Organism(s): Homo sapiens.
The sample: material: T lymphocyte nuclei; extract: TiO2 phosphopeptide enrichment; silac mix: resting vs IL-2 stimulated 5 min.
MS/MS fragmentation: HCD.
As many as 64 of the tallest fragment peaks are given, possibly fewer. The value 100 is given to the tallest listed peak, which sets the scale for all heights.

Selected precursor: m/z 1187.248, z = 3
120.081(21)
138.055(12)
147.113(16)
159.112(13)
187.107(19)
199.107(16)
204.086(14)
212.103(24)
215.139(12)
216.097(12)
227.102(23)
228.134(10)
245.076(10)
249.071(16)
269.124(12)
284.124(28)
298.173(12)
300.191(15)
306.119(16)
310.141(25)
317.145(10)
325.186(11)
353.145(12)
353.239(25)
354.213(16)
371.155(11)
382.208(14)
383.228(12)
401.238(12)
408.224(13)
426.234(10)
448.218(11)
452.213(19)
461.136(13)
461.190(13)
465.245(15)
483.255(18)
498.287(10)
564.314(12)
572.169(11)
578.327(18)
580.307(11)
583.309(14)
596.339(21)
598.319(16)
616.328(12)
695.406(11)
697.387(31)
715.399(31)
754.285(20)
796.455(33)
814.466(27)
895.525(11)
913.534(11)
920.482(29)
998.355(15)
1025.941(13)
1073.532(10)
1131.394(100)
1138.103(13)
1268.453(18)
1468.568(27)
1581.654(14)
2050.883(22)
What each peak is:
* 249.071 = y2
* 1131.394 = y10
* 1268.453 = y11
* 1468.568 = y13
* 1581.654 = y14
* 2050.883 = y19
* 1025.941 = y19^2+
* 187.107 = b2
* 300.191 = b3
* 401.238 = b4
* 616.328 = b6
* 715.399 = b7
* 814.466 = b8
* 913.534 = b9
* 383.228 = b4-18
* 598.319 = b6-18
* 697.387 = b7-18
* 796.455 = b8-18
* 895.525 = b9-18
* 159.112 = a2
* 199.107 = internal-PE-28
* 212.103 = internal-PN
* 215.139 = internal-LT
* 216.097 = internal-SQ
* 227.102 = internal-PE
* 228.134 = internal-QV
* 245.076 = internal-ED
* 269.124 = internal-GPN
* 284.124 = internal-PEG
* 310.141 = internal-PPD
* 317.145 = internal-TSQ
* 325.186 = internal-PNI
* 371.155 = internal-PEGS
* 382.208 = internal-GPNI
* 426.234 = internal-PNIT
* 583.309 = internal-PEGSVI
First choice: SVLTSQVVVGPNITLPEGSVISLHPPDAEEDEDD isolated at M+1 (prob. 80%); else SVLTSQVVVGPN[+0.9840]ITLPEGSVISLHPPDAEEDEDD (prob. 10%)
Taxon: Homo sapiens
Observed mass: 3558.722 Da (M+1 peak)